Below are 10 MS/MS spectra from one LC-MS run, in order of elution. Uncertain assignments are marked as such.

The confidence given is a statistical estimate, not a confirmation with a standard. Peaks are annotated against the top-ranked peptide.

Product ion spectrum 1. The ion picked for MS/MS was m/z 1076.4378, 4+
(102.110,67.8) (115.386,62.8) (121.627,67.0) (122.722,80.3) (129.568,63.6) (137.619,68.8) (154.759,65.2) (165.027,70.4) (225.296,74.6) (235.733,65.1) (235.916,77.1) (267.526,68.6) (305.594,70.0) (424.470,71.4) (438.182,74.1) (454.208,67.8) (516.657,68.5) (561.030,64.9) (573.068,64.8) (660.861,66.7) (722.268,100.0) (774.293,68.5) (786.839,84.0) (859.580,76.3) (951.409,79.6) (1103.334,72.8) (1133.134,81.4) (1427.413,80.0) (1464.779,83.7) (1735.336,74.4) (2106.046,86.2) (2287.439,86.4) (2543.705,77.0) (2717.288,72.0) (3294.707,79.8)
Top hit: no confident match

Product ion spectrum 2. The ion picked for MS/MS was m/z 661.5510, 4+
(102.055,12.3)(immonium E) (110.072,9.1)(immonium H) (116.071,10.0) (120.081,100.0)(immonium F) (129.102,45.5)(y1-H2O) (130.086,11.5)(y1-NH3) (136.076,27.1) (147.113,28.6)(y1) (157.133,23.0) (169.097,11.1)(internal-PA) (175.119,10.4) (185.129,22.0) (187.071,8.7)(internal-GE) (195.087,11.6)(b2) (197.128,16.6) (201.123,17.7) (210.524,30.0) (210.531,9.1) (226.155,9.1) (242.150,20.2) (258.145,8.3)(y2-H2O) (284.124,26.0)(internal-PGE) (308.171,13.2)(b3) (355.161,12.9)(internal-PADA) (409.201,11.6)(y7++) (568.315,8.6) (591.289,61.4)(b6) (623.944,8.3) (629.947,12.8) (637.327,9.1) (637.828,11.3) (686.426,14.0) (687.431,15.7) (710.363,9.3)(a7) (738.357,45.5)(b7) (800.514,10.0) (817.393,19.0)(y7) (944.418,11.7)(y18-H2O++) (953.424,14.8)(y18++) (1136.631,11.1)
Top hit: HGLPGEFPADAMEQASSTPDTIDEK (confidence 0.90)
Mods: none; Chemical formula: C112H171N29O43S; Bonds covered: 6 of 24

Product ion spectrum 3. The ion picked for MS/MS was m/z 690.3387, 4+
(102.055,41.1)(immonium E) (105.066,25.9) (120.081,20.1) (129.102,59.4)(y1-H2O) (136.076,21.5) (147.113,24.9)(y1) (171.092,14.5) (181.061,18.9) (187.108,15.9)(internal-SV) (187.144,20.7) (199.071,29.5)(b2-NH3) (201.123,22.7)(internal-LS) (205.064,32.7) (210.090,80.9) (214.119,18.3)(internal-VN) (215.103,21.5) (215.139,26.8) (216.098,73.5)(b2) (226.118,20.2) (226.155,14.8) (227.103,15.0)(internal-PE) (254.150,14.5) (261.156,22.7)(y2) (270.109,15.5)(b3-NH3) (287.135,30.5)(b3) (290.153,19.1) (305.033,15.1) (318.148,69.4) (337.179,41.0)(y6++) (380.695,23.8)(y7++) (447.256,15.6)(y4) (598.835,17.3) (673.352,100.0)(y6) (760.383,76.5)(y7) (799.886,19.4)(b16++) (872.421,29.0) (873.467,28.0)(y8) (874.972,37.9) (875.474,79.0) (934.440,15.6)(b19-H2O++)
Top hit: SQAAAALEAEQAKAEEASELSPESVNK (confidence 0.90)
Mods: none; Chemical formula: C114H188N32O47; Bonds covered: 9 of 26

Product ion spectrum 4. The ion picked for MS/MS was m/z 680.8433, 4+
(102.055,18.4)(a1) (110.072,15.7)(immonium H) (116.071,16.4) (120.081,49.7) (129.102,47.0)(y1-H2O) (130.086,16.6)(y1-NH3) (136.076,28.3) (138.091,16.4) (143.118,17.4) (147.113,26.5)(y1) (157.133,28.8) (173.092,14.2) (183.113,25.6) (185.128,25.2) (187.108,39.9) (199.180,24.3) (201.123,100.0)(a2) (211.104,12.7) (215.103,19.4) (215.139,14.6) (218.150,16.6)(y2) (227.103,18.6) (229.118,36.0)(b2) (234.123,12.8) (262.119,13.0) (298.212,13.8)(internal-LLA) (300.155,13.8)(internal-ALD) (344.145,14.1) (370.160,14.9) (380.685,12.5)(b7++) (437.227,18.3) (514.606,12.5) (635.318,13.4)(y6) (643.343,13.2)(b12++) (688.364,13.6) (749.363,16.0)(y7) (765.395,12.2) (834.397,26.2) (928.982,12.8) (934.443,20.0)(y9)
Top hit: EVPEAPHEVLLALDATTGQNAM(ox)AQAK (confidence 0.90)
Mods: oxidation on M22; Chemical formula: C116H190N32O41S; Bonds covered: 8 of 25

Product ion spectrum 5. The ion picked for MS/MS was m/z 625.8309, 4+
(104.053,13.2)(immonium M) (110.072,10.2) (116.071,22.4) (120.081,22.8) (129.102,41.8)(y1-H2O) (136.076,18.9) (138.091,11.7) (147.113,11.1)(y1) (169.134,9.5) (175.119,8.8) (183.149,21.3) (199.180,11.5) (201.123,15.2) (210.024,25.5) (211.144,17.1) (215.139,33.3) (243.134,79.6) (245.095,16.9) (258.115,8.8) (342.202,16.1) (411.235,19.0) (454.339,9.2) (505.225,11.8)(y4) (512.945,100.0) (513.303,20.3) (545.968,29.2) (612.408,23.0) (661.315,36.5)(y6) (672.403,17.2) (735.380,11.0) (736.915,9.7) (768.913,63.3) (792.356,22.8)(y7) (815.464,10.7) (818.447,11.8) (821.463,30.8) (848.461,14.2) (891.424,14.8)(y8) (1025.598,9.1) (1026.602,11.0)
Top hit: K(ac)VIISAPASEEDITIVMGVNEDK (confidence 0.35); (ac)-KVIISAPASEEDITIVMGVNEDK (confidence 0.25); anything else (confidence 0.40)

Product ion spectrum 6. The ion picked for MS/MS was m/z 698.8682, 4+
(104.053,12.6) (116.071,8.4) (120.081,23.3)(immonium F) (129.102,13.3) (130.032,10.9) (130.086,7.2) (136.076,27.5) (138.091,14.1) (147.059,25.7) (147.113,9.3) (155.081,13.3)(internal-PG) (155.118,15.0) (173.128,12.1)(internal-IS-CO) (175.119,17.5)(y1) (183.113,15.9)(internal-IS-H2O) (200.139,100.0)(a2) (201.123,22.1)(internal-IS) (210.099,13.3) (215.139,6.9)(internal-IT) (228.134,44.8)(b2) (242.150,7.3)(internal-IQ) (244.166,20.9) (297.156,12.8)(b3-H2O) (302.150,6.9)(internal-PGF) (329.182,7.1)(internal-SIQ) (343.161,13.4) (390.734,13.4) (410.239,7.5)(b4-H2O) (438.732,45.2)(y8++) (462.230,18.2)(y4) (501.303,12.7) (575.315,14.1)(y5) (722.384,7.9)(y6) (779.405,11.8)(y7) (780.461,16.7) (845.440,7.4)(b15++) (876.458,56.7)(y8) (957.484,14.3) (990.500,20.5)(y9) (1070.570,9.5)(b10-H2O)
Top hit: NISIQLAPHNITVNC[+71.0371]LNPGFIATDR (confidence 0.90)

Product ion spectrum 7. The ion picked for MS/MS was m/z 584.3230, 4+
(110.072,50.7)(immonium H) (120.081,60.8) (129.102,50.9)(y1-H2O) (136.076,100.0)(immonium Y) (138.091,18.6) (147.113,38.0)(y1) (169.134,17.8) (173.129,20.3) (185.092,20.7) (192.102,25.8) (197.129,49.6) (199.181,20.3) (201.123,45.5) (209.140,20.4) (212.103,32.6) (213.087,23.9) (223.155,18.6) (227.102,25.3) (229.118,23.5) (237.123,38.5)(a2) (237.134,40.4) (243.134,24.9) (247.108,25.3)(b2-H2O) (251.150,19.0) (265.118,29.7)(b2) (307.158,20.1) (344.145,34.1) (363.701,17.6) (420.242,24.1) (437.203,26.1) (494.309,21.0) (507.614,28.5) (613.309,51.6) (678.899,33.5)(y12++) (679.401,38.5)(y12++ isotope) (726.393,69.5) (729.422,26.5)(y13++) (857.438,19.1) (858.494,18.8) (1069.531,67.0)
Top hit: YTVLTGNQTGALLLHYLLSEK (confidence 0.60); anything else (confidence 0.40)

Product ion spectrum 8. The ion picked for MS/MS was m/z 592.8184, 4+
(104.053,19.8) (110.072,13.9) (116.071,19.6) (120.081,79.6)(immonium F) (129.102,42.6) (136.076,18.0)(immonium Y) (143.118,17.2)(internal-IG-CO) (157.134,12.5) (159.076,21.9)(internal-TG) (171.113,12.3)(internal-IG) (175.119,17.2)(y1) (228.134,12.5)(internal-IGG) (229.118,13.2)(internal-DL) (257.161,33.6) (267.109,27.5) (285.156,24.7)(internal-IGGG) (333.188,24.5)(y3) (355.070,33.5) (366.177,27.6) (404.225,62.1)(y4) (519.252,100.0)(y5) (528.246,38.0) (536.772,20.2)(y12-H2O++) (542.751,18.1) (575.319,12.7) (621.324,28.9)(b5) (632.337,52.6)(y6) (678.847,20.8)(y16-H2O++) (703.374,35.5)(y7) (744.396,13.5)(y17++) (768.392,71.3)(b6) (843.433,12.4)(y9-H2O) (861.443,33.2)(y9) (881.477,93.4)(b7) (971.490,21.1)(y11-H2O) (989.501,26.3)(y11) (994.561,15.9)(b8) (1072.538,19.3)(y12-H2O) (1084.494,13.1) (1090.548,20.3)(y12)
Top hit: KTYDLFIIGGGITGAGTALDAASR (confidence 0.99)
Mods: none; Chemical formula: C105H170N28O34; Bonds covered: 13 of 23

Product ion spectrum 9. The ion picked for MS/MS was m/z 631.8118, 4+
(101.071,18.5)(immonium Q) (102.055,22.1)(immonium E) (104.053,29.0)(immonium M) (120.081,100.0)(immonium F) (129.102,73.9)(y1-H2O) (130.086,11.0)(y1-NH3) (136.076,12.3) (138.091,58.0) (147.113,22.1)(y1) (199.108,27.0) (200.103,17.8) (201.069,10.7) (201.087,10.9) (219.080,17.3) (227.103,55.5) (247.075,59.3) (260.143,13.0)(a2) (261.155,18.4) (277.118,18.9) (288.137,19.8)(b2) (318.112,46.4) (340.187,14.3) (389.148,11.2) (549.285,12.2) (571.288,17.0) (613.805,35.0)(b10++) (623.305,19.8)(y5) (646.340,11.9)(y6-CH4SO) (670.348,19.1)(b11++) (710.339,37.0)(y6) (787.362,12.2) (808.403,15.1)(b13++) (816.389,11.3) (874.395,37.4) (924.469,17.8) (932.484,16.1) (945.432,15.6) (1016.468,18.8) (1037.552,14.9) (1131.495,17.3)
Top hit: LC[+71.0371]SMLTHLQQLFEAQSSLM[+15.9949]EK (confidence 0.90)

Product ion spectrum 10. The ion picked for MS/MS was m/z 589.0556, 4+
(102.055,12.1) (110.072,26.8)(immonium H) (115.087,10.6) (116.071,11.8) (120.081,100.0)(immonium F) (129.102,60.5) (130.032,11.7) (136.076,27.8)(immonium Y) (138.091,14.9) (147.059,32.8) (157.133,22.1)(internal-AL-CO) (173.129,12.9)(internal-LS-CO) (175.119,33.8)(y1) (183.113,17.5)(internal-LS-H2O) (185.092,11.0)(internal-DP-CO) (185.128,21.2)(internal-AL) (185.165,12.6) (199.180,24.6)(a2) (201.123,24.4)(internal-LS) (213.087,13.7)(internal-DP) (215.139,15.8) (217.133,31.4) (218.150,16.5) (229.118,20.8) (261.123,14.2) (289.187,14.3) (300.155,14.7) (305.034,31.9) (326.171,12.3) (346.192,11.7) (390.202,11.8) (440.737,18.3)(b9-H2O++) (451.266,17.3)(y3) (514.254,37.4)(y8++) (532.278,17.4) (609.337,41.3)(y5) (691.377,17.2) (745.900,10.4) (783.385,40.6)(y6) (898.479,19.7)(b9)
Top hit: ILHFGSATALLSDPFC[+71.0371]SAYLR (confidence 0.90)

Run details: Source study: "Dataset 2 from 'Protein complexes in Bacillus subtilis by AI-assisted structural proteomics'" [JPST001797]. Taxonomy: Bacillus subtilis subsp. subtilis str. 168. Whole-cell crosslinking mass spectrometry maps protein-protein interactions in Bacillus subtilis. Cells were crosslinked in suspension with the cleavable crosslinker DSSO, lysed, and this dataset covers the cell debris (insoluble) proteome, digested, enriched and fractionated by strong cation exchange and peptide size exclusion chromatography. Interactions were used to validate AlphaFold-Multimer structural models. In-cell DSSO crosslinking, lysis, insoluble debris fraction, tryptic digestion, SCX enrichment/fractionation then peptide SEC; LC-MS/MS on Q Exactive HF with Ultimate 3000 UHPLC. Experimental condition: strain: 168; material: cell debris (insoluble fraction); treatment: in-cell crosslinking with DSSO; fraction: SCX 5, SEC 7. The digesting enzyme was trypsin. The instrument used was Q Exactive HF.